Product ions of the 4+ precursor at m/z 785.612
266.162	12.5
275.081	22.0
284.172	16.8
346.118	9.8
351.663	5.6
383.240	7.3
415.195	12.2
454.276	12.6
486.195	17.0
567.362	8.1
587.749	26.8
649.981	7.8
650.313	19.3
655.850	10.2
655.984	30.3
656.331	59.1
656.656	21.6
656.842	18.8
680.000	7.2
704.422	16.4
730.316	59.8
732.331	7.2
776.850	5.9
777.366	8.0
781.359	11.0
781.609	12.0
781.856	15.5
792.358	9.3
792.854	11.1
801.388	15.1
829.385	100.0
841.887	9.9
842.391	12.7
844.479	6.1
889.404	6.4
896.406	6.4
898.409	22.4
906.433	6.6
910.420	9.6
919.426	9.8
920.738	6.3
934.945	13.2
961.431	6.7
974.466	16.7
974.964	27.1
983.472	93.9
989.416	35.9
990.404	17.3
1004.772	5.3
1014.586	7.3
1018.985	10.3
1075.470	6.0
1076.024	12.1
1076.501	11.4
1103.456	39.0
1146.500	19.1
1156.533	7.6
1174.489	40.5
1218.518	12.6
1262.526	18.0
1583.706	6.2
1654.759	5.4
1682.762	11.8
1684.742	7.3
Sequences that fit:
1. (ac)-GDDRPFVC(cam)NAPGC(cam)GQRFTNEDHLAVHK: 0.99
PTMs: acetylation on the N-terminus, carbamidomethylation on C8 and carbamidomethylation on C13; Chemical formula: C132H199N43O43S2; Matched intensity: 65%; Backbone bonds with an ion: 13 of 26; Protein match: Cyclic AMP-dependent transcription factor ATF-7 (ATF7, P17544); Precursor neutral mass: 3138.419 Da
Assigned peaks:
266.162	12.5 = y2-H2O
275.081	22.0 = internal C(cam)N
284.172	16.8 = y2
346.118	9.8 = internal C(cam)NA
351.663	5.6 = none
383.240	7.3 = y3
415.195	12.2 = b7(2+)
454.276	12.6 = y4
486.195	17.0 = b4
567.362	8.1 = y5
587.749	26.8 = b10(2+)
649.981	7.8 = none
650.313	19.3 = none
655.850	10.2 = none
655.984	30.3 = y17(3+)
656.331	59.1 = none
656.656	21.6 = none
656.842	18.8 = none
680.000	7.2 = none
704.422	16.4 = y6
730.316	59.8 = b6
732.331	7.2 = none
776.850	5.9 = none
777.366	8.0 = none
781.359	11.0 = prec-NH3(4+)
781.609	12.0 = prec-NH3(4+) 13C
781.856	15.5 = prec-NH3(4+) 13C2
792.358	9.3 = none
792.854	11.1 = none
801.388	15.1 = a7
829.385	100.0 = b7
841.887	9.9 = none
842.391	12.7 = none
844.479	6.1 = none
889.404	6.4 = none
896.406	6.4 = none
898.409	22.4 = none
906.433	6.6 = y15(2+)
910.420	9.6 = none
919.426	9.8 = none
920.738	6.3 = none
934.945	13.2 = y16(2+)
961.431	6.7 = none
974.466	16.7 = y17-H2O(2+)
974.964	27.1 = y17-NH3(2+)
983.472	93.9 = y17(2+)
989.416	35.9 = b8
990.404	17.3 = none
1004.772	5.3 = none
1014.586	7.3 = none
1018.985	10.3 = y18(2+)
1075.470	6.0 = a9
1076.024	12.1 = none
1076.501	11.4 = none
1103.456	39.0 = b9
1146.500	19.1 = a10
1156.533	7.6 = none
1174.489	40.5 = b10
1218.518	12.6 = b21(2+)
1262.526	18.0 = none
1583.706	6.2 = none
1654.759	5.4 = none
1682.762	11.8 = none
1684.742	7.3 = none

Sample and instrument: Taxon: Homo sapiens. Sample conditions: strain: U2OS; treatment: hydroxyurea; time: 24 h; extract: His10-SUMO-2 conjugate purification (denaturing). The peptides come from proteins digested with trypsin. Method used for fragmentation: HCD.